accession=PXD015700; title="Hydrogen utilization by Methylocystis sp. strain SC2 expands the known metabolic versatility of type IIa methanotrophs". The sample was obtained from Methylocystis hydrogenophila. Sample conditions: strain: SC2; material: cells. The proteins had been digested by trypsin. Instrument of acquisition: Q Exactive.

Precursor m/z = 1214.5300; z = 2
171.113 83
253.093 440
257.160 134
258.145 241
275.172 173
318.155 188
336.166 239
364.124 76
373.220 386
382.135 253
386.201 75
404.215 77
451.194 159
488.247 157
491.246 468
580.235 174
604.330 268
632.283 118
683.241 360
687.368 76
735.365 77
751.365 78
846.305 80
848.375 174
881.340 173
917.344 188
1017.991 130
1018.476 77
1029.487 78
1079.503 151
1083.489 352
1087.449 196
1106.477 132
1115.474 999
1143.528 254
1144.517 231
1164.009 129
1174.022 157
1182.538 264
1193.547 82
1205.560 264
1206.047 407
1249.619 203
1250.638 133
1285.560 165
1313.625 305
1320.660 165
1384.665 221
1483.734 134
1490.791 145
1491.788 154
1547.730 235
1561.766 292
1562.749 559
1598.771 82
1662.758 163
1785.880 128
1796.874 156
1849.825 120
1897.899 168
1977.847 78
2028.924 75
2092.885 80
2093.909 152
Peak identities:
m/z 275.172: y2
m/z 404.215: y3
m/z 491.246: y4
m/z 604.330: y5
m/z 751.365: y6
m/z 1029.487: y8
m/z 1143.528: y9
m/z 1313.625: y11
m/z 1384.665: y12
m/z 1547.730: y13
m/z 1662.758: y14
m/z 1977.847: y16
m/z 2092.885: y17
m/z 1115.474: y18^2
m/z 1164.009: y19^2
m/z 336.166: b3
m/z 451.194: b4
m/z 580.235: b5
m/z 881.340: b7
m/z 1285.560: b11
m/z 257.160: y2-18
m/z 258.145: y2-17
m/z 386.201: y3-18
m/z 687.368: y6-64
m/z 1249.619: y11-64
m/z 1320.660: y12-64
m/z 1483.734: y13-64
m/z 1083.489: y18-64^2
m/z 1106.477: y18-18^2
m/z 318.155: b3-18
m/z 171.113: a2
m/z 1182.538: parent-64^2
m/z 253.093: internal HD
m/z 364.124: internal HDE-18
m/z 382.135: internal HDE
Candidate: TPHDEWDYAGINFMM[Oxidation]LSEQK (confidence 65%) / TPHDEWDYAGINFM[Oxidation]MLSEQK (confidence 35%)
These differ only in where the modification sits.
Measured neutral mass: 2427.045 Da